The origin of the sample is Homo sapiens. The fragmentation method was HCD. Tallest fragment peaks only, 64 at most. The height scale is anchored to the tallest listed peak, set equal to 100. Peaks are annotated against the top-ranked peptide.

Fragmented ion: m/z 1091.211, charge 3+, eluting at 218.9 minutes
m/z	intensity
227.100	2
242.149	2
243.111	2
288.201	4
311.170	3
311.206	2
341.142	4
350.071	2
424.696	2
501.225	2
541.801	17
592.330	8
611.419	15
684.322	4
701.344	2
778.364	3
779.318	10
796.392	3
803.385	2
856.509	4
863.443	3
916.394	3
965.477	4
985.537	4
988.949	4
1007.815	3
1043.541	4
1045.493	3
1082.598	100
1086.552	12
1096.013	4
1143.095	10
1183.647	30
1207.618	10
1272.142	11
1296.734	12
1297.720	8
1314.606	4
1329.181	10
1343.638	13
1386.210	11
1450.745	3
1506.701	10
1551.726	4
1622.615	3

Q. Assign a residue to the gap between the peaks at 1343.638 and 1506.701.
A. Gap 163.063: tyrosine (Y), residue mass 163.063.

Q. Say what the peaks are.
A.
288.201 → y2 +LR
611.419 → y5 +PLI
856.509 → y7 +NM
985.537 → y8 +E
1082.598 → y9 +P
541.801 → y9²⁺
1183.647 → y10 +T
592.330 → y10²⁺
1296.734 → y11 +L
1086.552 → y18²⁺
1143.095 → y19²⁺ +L
1207.618 → y20²⁺ +E
1272.142 → y21²⁺ +E
1386.210 → y23²⁺ +DL
501.225 → b5
1343.638 → b12
1506.701 → b13 +Y
227.100 → int. PE
242.149 → int. QL
341.142 → int. PEN
684.322 → int. PDEQLT

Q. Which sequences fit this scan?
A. GLSNEDLEELSRYPDEQLTPENMPLILR
Match confidence: 0.99

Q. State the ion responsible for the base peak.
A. m/z 1082.598 is due to y9, that is, the last 9 residues (PENMPLILR), charge 1+.